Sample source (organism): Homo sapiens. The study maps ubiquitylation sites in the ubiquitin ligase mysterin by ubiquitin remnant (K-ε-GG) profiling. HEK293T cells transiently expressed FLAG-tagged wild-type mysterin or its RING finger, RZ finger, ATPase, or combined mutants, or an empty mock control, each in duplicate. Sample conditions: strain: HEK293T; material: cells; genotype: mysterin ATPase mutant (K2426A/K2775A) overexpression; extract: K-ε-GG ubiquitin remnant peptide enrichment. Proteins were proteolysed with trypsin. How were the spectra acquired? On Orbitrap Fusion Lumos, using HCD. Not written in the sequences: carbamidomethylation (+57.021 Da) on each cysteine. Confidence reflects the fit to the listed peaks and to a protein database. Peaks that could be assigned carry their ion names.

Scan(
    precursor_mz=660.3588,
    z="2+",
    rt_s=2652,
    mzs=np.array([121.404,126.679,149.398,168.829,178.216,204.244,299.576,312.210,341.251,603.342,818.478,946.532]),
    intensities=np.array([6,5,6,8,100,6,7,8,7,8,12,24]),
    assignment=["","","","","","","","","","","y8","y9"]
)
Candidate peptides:
- K(gg)MQSTLISAAR (prob. 0.60)
Precursor neutral mass: 1318.703 Da